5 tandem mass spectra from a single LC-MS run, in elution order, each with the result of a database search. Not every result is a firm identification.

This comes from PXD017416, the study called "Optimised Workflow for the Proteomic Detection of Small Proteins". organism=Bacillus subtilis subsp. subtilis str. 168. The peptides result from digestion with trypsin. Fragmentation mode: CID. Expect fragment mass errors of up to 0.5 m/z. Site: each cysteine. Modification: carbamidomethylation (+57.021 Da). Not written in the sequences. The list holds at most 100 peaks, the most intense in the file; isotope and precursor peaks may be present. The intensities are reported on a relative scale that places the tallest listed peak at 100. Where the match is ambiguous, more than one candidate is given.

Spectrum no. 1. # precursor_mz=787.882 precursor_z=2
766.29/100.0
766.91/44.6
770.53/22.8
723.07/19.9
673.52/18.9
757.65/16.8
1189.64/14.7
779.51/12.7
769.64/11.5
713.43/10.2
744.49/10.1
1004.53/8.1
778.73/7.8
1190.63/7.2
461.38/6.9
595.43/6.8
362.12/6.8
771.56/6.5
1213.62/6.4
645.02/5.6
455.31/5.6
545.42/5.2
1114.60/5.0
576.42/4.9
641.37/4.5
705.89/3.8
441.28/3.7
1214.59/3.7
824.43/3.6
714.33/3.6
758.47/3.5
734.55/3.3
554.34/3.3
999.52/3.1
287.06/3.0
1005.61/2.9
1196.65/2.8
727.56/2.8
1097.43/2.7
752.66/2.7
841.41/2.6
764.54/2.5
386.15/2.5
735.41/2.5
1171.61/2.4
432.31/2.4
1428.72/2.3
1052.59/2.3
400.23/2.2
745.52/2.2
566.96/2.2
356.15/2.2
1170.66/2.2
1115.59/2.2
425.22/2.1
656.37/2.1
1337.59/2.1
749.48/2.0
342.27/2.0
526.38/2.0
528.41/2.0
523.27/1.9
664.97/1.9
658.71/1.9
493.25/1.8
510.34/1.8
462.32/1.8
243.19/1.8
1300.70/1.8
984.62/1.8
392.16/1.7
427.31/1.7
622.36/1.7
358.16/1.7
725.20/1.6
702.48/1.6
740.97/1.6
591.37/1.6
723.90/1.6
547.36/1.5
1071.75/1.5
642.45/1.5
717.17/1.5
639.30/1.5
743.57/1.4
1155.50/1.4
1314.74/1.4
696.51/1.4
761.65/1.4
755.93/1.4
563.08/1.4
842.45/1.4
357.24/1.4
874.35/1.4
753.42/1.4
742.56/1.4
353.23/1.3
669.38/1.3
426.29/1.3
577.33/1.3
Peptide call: (carb)-SVGVGQYQHDVSQK
Estimated probability: 0.80
Other contenders: nothing close
Matched peaks: b3 287.06, y3 362.12, b4 386.15, b5-H2O 425.22, y4 461.38, y4 isotope 462.32, b6-NH3 554.34, y9^2 566.96, y5 576.42, y5 isotope 577.33, y10^2 595.43, y11^2 645.02, y12^2 673.52, y6 713.43, y6 isotope 714.33, y13^2 723.07, b7 734.55, y7-NH3 824.43, y7 841.41, y7 isotope 842.45, b9 999.52, y8 1004.53, y8 isotope 1005.61, y10-H2O 1171.61, y10 1189.64, y10 isotope 1190.63, b11-NH3 1196.65, b11 1213.62, b11 isotope 1214.59, b13 1428.72

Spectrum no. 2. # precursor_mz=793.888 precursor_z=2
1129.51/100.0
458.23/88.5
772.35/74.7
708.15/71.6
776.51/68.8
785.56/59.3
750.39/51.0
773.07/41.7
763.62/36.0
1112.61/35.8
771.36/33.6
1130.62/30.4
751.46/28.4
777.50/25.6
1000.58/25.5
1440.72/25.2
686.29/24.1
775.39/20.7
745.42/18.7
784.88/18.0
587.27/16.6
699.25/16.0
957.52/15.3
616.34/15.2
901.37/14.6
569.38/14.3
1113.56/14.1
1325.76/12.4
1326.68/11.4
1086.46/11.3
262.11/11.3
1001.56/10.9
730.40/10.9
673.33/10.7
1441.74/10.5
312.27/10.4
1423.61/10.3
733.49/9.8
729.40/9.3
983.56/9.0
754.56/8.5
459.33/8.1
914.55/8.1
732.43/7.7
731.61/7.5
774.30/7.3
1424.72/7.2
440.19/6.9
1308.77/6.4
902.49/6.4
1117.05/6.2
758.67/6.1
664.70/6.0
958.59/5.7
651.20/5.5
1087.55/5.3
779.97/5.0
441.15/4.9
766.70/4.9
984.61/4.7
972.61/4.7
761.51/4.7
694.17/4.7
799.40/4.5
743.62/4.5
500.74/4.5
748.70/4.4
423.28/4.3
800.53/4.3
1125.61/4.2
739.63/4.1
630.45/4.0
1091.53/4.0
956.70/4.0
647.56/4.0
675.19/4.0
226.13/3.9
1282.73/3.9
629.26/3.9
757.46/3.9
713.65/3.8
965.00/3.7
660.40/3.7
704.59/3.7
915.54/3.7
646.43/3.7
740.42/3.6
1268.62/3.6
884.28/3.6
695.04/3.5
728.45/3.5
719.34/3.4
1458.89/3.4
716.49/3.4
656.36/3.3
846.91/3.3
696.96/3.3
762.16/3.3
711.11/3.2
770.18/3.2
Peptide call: unidentified

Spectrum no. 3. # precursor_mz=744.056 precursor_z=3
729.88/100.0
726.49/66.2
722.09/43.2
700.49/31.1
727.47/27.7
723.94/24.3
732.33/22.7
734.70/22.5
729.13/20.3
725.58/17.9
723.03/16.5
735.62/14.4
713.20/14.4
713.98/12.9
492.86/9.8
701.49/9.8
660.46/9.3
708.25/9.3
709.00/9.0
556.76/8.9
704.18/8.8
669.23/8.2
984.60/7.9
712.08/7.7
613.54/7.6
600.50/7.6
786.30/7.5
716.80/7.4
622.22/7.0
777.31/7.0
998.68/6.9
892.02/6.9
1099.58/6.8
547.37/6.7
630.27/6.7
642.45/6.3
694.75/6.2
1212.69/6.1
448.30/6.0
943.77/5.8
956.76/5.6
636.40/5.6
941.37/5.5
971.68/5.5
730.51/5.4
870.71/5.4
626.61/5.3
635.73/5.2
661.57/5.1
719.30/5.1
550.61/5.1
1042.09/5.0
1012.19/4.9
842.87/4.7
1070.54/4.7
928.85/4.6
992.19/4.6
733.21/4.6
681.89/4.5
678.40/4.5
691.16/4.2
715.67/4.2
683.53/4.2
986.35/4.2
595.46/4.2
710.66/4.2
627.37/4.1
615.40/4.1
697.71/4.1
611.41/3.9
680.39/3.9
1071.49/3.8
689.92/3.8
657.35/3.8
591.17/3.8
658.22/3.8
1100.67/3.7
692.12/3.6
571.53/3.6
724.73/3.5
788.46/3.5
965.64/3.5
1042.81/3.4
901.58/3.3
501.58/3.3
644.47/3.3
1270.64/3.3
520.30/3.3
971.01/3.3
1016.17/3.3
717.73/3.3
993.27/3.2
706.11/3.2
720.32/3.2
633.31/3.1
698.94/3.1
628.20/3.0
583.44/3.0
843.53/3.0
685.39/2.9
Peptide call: AYDHRILDQSAEK(carb)IVETAK
Estimated probability: 0.85
Other contenders: nothing close
Monoisotopic mass: 2229.1390 Da | Matched intensity: 12% | Order not fixed by the main ion series: A1-D8, S10-A11, E16-K19
Matched peaks: y4 448.30, b8^2 492.86, y5 547.37, b9^2 556.76, y6 660.46, y6 isotope 661.57, b12^2 700.49, y13-H2O^2 729.13, b8 984.60, b11 1270.64

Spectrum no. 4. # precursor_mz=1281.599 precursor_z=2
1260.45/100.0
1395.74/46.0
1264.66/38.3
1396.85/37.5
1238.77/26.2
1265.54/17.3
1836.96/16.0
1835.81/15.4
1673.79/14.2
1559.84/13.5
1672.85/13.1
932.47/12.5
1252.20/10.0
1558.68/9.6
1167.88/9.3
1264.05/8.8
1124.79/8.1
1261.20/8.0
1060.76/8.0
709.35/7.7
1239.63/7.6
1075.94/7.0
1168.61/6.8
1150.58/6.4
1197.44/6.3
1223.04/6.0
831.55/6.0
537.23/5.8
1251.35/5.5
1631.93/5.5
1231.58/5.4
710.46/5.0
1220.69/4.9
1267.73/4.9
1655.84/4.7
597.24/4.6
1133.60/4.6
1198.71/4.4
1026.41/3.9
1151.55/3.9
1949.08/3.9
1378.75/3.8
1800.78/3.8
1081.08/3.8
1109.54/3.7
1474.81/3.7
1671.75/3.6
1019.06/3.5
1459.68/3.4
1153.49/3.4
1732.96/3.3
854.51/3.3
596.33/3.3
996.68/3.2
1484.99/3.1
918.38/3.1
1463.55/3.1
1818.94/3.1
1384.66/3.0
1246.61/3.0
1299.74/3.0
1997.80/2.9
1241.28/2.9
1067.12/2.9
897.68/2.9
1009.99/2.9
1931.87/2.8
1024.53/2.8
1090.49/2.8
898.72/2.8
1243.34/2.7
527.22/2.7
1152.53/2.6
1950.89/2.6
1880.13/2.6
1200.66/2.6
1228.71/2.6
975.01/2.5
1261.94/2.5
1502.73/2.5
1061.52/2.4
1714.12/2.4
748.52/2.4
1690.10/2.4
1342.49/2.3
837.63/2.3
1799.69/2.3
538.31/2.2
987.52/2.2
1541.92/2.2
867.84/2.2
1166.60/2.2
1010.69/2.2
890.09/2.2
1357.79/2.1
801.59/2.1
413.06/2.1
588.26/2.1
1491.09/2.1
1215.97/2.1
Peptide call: (carb)-GNVVNSIYNYPTHQTFFSSSEK
Estimated probability: 0.70
Other contenders: nothing close
Matched peaks: b5 527.22, y5 537.23, y5 isotope 538.31, b6-H2O 596.33, b6-NH3 597.24, b7-H2O 709.35, y7 831.55, y8 932.47, b9-NH3 987.52, b10-NH3 1150.58, b10-NH3 isotope 1151.55, b10 1167.88, b11-H2O 1246.61, b11 1264.66, b11 isotope 1265.54, y12-NH3 1378.75, y12 1395.74, y12 isotope 1396.85, a13 1474.81, b13 1502.73, y13 1558.68, y14-NH3 1655.84, y14 1672.85, y14 isotope 1673.79, y15-NH3 1818.94, y15 1835.81, y15 isotope 1836.96, y16-NH3 1931.87, y16 1949.08

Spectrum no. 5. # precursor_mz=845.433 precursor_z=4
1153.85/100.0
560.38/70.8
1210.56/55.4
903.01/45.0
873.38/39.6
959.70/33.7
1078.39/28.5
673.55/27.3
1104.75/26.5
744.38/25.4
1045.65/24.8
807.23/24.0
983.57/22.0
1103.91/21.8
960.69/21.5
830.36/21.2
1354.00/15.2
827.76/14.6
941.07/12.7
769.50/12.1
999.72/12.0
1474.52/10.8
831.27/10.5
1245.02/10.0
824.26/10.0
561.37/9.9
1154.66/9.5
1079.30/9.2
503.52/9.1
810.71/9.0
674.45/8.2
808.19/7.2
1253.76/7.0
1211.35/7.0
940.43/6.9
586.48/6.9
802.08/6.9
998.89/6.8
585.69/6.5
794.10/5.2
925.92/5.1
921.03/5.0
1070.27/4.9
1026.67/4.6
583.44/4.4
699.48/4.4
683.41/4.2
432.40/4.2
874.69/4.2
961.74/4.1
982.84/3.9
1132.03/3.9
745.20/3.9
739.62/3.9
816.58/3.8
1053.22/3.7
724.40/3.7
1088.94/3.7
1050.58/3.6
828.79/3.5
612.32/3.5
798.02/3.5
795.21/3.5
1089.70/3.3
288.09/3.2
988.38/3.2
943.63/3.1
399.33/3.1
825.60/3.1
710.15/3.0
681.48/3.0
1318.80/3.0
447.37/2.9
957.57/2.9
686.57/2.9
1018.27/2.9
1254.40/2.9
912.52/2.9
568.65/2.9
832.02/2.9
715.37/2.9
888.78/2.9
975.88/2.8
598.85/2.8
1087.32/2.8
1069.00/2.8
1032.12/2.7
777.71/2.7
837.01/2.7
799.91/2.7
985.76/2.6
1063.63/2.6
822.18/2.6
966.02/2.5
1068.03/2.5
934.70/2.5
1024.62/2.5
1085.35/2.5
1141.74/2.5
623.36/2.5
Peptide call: (carb)-EIIDQTSHYGANNYHPLPIVISEALGAWVK
Estimated probability: 0.50
Other contenders: nothing close
Matched peaks: b3 399.33, y3 432.40, y4 503.52, y5 560.38, y5 isotope 561.37, y6 673.55, y6 isotope 674.45, y7 744.38, y7 isotope 745.20, b20^3 769.50, b21^3 807.23, b7 830.36, b7 isotope 831.27, y8 873.38, b24^3 903.01, b26^3 959.70, b27^3 983.57, b29^3 1078.39, b19^2 1103.91, b20^2 1153.85, b21^2 1210.56, b22-H2O^2 or b22-NH3^2 1245.02, b22^2 1253.76, b24^2 1354.00, b27^2 1474.52